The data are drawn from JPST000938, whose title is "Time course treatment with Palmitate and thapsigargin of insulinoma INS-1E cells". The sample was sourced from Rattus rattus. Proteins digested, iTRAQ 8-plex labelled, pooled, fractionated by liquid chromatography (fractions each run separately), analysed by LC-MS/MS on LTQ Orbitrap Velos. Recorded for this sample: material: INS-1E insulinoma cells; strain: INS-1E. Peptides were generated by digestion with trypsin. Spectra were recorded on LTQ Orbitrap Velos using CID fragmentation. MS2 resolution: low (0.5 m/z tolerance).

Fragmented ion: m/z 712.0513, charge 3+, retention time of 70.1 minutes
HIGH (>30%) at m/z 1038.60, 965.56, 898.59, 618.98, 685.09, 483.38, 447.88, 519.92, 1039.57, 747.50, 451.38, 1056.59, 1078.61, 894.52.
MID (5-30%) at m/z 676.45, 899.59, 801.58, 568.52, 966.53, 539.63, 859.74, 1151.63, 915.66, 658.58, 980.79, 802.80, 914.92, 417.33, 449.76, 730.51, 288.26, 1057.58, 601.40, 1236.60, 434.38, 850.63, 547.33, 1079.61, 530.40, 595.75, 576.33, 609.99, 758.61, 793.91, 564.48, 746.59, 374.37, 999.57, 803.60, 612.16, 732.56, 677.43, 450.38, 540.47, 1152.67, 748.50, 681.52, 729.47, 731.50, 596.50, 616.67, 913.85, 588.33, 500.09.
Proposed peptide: [iTRAQ8plex]-ELEAM[Oxidation]ALGTPAEAIEIR
ID confidence: near certain
Formula: C85[13C]7H156N23[15N]O31S
Monoisotopic mass: 2133.1294 Da
Precursor error: +1.2 ppm
Bonds covered: 16 of 16
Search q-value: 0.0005
Neutral mass: 2133.132 Da
Order not shown by the fragments: none
Peak annotations: {"y2": 288.26, "y3": 417.33, "y4": 530.40, "y5": 601.40, "y6": 730.51, "y7": 801.58, "y8": 898.59, "y8^2+": 449.76, "y9": 999.57, "y10": 1056.59, "b1": 434.38, "b2": 547.33, "b3": 676.45, "b4": 747.50, "b5": 894.52, "b5^2+": 447.88, "b6": 965.56, "b6^2+": 483.38, "b7": 1078.61, "b8^2+": 568.52, "b9^2+": 618.98, "b14^2+": 859.74, "b16^2+": 980.79, "b4-H2O": 729.47, "b9-H2O^2+": 609.99, "b12-H2O^2+": 758.61, "b14-H2O^2+": 850.63, "b3 isotope": 677.43, "y6 isotope": 731.50, "b4 isotope": 748.50, "y8 isotope": 899.59, "b6 isotope": 966.53, "y10 isotope": 1057.58, "b7 isotope": 1079.61}